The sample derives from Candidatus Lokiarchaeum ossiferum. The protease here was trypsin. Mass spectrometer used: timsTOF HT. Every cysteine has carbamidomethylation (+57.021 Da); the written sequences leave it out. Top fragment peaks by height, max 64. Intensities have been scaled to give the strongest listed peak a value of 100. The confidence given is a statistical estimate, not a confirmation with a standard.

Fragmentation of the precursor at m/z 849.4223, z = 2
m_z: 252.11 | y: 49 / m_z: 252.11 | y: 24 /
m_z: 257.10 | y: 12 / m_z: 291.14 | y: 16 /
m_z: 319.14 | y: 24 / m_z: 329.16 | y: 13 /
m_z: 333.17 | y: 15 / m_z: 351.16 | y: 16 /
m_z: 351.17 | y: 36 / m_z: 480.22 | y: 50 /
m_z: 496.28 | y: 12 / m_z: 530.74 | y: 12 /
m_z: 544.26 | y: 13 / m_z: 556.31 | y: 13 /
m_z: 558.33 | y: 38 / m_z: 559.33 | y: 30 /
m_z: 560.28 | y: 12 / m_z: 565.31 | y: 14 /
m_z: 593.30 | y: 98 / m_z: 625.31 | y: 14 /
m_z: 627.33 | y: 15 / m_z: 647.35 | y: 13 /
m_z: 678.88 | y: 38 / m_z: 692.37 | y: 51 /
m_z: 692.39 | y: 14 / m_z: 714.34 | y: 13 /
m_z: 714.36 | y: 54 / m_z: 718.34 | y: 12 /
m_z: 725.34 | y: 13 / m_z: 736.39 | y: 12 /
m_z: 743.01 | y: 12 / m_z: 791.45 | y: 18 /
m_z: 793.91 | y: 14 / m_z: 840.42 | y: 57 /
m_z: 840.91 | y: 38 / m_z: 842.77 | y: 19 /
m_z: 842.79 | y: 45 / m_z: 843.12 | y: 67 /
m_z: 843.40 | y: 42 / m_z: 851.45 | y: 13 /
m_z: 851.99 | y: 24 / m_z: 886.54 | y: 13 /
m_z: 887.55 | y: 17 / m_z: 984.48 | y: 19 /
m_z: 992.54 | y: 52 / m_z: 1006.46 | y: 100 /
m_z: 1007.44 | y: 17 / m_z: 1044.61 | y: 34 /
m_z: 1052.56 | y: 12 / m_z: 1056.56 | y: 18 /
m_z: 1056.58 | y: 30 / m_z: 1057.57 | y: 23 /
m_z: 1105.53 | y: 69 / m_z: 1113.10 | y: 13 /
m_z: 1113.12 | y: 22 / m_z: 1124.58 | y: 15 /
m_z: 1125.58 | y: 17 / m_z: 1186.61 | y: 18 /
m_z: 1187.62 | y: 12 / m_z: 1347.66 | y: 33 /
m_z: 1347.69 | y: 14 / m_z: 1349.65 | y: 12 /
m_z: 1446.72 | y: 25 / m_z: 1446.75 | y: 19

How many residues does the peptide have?
It contains 14 residues.

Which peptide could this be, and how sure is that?
HNVEIVYESTGFFR (high, 99%)

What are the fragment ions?
m/z 252.11: b2
m/z 333.17: b3-H2O
m/z 351.17: b3
m/z 480.22: b4
m/z 544.26: y9-H2O^2
m/z 565.31: a5
m/z 593.30: b5
m/z 627.33: y5
m/z 692.37: b6
m/z 714.36: y6
m/z 840.42: parent-H2O^2
m/z 840.91: parent-NH3^2
m/z 843.40: y7
m/z 984.48: b8
m/z 1006.46: y8
m/z 1105.53: y9
m/z 1347.66: y11
m/z 1446.72: y12

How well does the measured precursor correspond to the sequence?
Theory gives m/z 849.4177; the error is then +5.4 ppm.